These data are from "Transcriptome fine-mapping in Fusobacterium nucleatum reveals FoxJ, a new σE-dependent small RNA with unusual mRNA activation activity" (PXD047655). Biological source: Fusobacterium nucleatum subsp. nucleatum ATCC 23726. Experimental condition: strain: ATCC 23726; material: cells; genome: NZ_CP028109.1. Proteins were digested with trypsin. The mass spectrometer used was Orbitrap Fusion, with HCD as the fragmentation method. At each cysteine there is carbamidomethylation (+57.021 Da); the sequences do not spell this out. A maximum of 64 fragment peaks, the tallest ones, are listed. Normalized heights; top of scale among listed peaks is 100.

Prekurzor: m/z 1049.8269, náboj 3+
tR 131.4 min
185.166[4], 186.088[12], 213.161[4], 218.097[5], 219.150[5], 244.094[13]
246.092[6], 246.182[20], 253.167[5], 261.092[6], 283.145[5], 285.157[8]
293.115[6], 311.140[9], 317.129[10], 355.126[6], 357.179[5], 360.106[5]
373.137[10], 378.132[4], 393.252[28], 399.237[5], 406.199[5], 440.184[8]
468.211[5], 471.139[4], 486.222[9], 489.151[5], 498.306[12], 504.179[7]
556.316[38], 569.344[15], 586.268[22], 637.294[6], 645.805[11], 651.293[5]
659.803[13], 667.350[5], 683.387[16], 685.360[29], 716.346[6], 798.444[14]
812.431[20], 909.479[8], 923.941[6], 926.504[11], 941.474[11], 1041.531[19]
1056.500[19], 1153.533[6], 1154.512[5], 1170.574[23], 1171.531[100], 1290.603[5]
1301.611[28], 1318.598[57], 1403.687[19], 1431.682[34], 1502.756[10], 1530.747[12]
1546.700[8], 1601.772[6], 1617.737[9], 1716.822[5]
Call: IREVANEEDDFLVANMMEDQIEYFVK
ID confidence: confident, 99%
Chemical formula: C138H211N33O47S2
Bond coverage: 21 of 25
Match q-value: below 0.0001
Taxon: Fusobacterium nucleatum
Residues the ladder does not order: I1-E3, N15-M16, V25-K26
Annotation: {"185.17": "int LV-CO", "186.09": "int AN", "213.16": "int LV", "218.10": "int NM-CO", "244.09": "int NE", "246.09": "int NM", "246.18": "y2", "253.17": "b2-NH3", "261.09": "int ME", "283.15": "int YF-CO", "285.16": "int VAN", "293.12": "int EY", "311.14": "int YF", "317.13": "int ANM", "355.13": "int NEE-H2O", "357.18": "int DQI", "360.11": "int EDD", "373.14": "int NEE", "378.13": "int DDF", "393.25": "y3", "399.24": "b3", "406.20": "int IEY", "440.18": "int EYF", "486.22": "int EDQI", "489.15": "int EEDD", "498.31": "b4", "504.18": "int MEDQ", "556.32": "y4", "569.34": "b5", "586.27": "b10^2+", "651.29": "b11-NH3^2+", "659.80": "b11^2+", "667.35": "y5-H2O", "683.39": "b6", "685.36": "y5", "716.35": "b12^2+", "798.44": "y6", "812.43": "b7", "909.48": "y7-NH3", "923.94": "b16^2+", "926.50": "y7", "941.47": "b8", "1041.53": "y8", "1056.50": "b9", "1154.51": "b10-NH3", "1170.57": "y9", "1171.53": "b10", "1290.60": "a11", "1301.61": "y10", "1318.60": "b11", "1403.69": "a12", "1431.68": "b12", "1502.76": "a13", "1530.75": "b13", "1546.70": "y12", "1617.74": "y13", "1716.82": "y14"}